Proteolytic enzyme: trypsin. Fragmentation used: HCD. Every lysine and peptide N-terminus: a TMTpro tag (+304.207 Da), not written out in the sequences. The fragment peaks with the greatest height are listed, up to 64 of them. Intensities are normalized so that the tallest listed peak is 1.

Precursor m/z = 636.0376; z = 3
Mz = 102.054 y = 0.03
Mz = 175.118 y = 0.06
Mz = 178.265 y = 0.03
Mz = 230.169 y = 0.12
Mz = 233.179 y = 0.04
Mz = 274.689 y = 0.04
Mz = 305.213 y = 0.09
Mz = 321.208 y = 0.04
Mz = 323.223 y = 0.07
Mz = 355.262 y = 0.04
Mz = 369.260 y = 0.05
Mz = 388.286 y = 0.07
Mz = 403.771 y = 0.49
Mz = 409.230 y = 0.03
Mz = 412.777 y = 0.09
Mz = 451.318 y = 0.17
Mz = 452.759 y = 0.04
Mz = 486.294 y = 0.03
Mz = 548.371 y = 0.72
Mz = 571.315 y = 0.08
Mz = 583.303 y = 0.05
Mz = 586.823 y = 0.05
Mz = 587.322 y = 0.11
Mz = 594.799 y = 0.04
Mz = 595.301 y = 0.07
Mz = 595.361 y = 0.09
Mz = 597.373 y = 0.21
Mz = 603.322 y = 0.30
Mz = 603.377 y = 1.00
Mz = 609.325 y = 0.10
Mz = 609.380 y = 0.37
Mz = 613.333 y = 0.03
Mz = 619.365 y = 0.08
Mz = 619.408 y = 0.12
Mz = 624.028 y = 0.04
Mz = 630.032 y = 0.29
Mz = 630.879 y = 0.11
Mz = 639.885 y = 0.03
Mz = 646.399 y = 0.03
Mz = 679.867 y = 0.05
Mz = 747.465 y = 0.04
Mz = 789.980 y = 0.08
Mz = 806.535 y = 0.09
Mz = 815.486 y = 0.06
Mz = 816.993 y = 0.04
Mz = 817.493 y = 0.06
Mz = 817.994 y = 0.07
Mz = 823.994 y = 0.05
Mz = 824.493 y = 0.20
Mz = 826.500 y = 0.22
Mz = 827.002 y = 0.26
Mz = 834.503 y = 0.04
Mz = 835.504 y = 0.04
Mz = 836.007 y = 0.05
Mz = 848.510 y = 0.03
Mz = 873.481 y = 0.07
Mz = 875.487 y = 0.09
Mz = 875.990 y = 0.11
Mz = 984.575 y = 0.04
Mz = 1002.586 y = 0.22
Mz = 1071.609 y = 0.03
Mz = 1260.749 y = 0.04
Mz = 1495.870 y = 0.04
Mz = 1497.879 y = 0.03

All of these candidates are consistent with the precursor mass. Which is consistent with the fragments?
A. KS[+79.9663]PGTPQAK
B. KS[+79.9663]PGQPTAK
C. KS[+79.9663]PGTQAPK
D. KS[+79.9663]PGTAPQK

KS[+79.9663]PGTQAPK, listed as C.

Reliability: 99%
Ions assigned: 274.689 y2^2, 305.213 tag ion, 369.260 b1^2, 403.771 b2-H3PO4^2, 451.318 y1, 452.759 b2^2, 548.371 y2, 571.315 b5-H2O^2, 595.361 b6-H3PO4^2, 603.377 parent-H3PO4^3, 619.408 y3, 630.032 parent-H2O^3, 630.879 b7-H3PO4^2, 679.867 b7^2, 747.465 y4, 806.535 b2-H3PO4, 848.510 y5, 984.575 y7-H2O, 1002.586 y7, 1071.609 y8-H3PO4, 1260.749 b7-H3PO4